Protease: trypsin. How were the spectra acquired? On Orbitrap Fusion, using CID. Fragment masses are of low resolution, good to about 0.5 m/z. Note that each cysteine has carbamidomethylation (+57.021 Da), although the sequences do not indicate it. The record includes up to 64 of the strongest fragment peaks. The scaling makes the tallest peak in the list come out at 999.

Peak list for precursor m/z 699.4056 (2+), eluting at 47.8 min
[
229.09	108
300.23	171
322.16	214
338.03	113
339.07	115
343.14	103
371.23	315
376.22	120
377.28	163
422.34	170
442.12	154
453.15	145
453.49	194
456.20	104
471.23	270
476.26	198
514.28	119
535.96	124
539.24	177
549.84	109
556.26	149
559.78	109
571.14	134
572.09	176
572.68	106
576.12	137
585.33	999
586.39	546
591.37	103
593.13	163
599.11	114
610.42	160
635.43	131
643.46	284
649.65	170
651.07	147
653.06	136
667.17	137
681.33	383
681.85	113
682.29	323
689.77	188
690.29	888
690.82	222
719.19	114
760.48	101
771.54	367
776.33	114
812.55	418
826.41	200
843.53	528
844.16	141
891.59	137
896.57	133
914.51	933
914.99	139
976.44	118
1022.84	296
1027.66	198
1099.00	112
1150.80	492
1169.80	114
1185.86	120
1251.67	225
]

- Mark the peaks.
  y3+ = 376.22 | y7+ = 843.53 | y7++ = 422.34 | y8+ = 914.51 | y9+ = 1027.66 | y10++ = 549.84 | y11+ = 1169.80 | y11++ = 585.33 | b2+ = 229.09 | b3+ = 300.23 | b4+ = 371.23 | b8+ = 812.55 | b11+ = 1150.80 | b12+ = 1251.67 | y4-H2O+ = 471.23 | y8-H2O+ = 896.57 | b9-H2O+ = 891.59 | a4+ = 343.14 | a5+ = 456.20 | prec-H2O++ = 690.29

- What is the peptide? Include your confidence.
  IDAAIATRPIQTK (confidence 99%)

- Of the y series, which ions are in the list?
  y3, y7, y8, y9, y10 and y11.

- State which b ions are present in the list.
  b2, b3, b4, b8, b11 and b12.

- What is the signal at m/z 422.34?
  The ion observed at m/z 422.34 is y7++. It represents the last 7 residues (TRPIQTK), charge 2+.